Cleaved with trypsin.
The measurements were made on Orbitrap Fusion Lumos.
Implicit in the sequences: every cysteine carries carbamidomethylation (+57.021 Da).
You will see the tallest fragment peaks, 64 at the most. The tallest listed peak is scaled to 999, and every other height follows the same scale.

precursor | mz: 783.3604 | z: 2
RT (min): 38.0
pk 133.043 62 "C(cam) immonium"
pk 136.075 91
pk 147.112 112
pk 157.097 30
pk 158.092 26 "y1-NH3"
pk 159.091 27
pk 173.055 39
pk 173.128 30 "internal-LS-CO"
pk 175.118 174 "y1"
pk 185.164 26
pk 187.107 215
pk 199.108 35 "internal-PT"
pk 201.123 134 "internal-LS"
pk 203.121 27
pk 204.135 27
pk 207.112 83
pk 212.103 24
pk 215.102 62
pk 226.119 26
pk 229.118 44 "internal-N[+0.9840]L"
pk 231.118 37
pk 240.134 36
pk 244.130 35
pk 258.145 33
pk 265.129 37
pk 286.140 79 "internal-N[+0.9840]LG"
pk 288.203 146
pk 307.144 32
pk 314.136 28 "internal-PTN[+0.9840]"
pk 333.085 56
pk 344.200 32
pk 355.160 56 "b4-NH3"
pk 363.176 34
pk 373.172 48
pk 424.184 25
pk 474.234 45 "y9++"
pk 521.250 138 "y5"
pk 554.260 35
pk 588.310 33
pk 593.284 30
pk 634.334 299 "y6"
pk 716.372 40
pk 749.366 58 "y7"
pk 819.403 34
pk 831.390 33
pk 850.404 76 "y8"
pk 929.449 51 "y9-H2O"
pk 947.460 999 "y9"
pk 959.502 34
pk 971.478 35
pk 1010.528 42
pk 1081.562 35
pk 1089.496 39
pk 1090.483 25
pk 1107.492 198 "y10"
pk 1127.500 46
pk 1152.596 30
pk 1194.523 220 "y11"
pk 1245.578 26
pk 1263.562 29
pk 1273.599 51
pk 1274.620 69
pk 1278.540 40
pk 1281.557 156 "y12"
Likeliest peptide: GNLSSCPTN[+0.9840]LGTGMR
Probability: 99%
PTMs: deamidation on N9; Molecular formula: C61H104N20O24S2; Mass error: +5.7 ppm; Cleavages seen: 9 of 14; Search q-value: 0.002; Neutral mass: 1564.706 Da; Residues whose order the peaks leave open: G1-L3, G11-M14